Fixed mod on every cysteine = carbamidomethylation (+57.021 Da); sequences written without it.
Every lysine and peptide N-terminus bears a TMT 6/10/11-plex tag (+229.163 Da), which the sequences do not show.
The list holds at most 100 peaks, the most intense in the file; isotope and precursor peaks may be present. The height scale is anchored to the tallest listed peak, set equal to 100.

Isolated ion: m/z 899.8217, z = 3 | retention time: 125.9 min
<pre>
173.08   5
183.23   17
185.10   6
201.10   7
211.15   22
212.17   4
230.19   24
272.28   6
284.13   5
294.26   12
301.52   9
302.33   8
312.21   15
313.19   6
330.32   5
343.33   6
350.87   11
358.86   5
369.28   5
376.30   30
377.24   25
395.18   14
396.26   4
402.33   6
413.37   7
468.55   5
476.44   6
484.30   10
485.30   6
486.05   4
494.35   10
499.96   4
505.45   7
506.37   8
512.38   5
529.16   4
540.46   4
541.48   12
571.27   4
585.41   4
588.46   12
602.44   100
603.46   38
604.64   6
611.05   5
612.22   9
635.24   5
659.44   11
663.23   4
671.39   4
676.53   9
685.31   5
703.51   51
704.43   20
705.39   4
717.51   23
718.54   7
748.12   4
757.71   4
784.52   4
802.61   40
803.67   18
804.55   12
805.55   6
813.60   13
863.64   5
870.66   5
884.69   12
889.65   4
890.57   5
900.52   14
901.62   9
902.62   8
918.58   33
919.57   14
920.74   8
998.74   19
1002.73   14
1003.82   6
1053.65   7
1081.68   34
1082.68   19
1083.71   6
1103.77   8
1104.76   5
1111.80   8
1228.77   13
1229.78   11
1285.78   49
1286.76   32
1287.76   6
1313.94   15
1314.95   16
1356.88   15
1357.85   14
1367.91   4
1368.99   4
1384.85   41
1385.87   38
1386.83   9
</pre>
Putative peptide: ATWESNYFGVPLTTVVTPEK
Assignment confidence: 99%
Next best: none
Elemental formula: C120[13C]8H195N25[15N]2O36
Calculated monoisotopic mass: 2696.4467 Da
Error: -1.3 ppm
Bond coverage: 15 of 19
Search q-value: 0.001
From protein: Rho GTPase-activating protein 35 (ARHGAP35, Q9NRY4)
Protein positions: 1240-1259
Species: Homo sapiens
Residues whose order the peaks leave open: A1-T2, S5-N6, P11-L12, T14-V15
Explained peaks:
376.30	y1
505.45	y2
602.44	y3
703.51	y4
802.61	y5
1002.73	y7
1103.77	y8
1313.94	y10
402.33	b2
588.46	b3
717.51	b4
918.58	b6
1081.68	b7
541.48	b7^2
1228.77	b8
1285.78	b9
1384.85	b10
884.69	y6-NH3
1053.65	a7
603.46	y3 iso1
704.43	y4 iso1
718.54	b4 iso1
803.67	y5 iso1
919.57	b6 iso1
1003.82	y7 iso1
1082.68	b7 iso1
1104.76	y8 iso1
1229.78	b8 iso1
1286.76	b9 iso1
1314.95	y10 iso1
1385.87	b10 iso1

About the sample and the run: Organism of origin: Homo sapiens. The proteins underwent trypsin digestion. Note that the data were acquired on Orbitrap Fusion with HCD fragmentation. Fragment tolerance: 0.5 m/z.